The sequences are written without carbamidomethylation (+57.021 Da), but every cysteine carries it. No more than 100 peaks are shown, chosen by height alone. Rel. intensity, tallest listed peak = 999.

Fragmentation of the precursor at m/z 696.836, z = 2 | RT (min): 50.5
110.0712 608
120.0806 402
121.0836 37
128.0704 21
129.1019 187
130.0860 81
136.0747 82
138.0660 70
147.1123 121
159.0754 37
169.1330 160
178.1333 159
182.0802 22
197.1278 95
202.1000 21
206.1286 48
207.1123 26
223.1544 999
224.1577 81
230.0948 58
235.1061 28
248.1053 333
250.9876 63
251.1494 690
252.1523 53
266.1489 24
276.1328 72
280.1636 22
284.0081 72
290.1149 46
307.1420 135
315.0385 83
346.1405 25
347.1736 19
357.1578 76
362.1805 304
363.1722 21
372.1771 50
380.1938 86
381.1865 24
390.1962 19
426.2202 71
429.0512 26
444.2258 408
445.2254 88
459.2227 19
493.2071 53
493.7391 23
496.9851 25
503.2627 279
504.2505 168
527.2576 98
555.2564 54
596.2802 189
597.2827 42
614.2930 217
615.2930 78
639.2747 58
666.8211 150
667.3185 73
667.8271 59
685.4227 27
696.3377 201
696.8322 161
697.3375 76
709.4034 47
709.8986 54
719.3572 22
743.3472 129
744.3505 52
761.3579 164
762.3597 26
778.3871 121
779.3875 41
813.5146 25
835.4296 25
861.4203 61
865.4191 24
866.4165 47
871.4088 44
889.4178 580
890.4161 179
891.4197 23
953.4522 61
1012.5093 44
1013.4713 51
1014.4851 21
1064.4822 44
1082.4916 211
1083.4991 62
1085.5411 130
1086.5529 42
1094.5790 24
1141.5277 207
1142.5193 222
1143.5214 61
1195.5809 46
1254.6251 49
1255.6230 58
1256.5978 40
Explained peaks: 147.1123 [y(1)], 307.1420 [y(2)], 503.2627 [y(4)], 778.3871 [y(6)], 865.4191 [y(7)], 1141.5277 [y(9)], 1254.6251 [y(10)], 251.1494 [b(2)], 380.1938 [b(3)], 527.2576 [b(4)], 614.2930 [b(5)], 761.3579 [b(6)], 381.1865 [b(6)^2+], 889.4178 [b(7)], 493.7391 [b(8)^2+], 1085.5411 [b(9)], 129.1019 [y(1)-H2O], 130.0860 [y(1)-NH3], 290.1149 [y(2)-NH3], 362.1805 [b(3)-H2O], 596.2802 [b(5)-H2O], 743.3472 [b(6)-H2O], 372.1771 [b(6)-H2O^2+], 871.4088 [b(7)-H2O], 223.1544 [a(2)], 861.4203 [a(7)], 696.3377 [parent^2+], 169.1330 [PV-CO internal], 197.1278 [PV internal], 207.1123 [FS-CO internal], 235.1061 [FS internal], 276.1328 [FQ internal], 357.1578 [PVC internal], 110.0712 [Imm-H], 120.0806 [Imm-F], 121.0836 [Imm-F iso1], 224.1577 [a(2) iso1], 252.1523 [b(2) iso1], 597.2827 [b(5)-H2O iso1], 615.2930 [b(5) iso1], 744.3505 [b(6)-H2O iso1], 762.3597 [b(6) iso1], 779.3875 [y(6) iso1], 866.4165 [y(7) iso1], 890.4161 [b(7) iso1], 891.4197 [b(7) iso2], 1086.5529 [b(9) iso1], 1255.6230 [y(10) iso1]
Likeliest peptide: HIEFSFQPVCK isolated at M+1 (0.90)
Chemical formula: C64H94N16O17S; Monoisotopic mass: 1390.6704 Da; Share of listed intensity explained: 66%; Bonds covered: 10 of 10; Taxon: Homo sapiens

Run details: Sample source (organism): Homo sapiens. Digestion: trypsin. The experiment used HCD for fragmentation.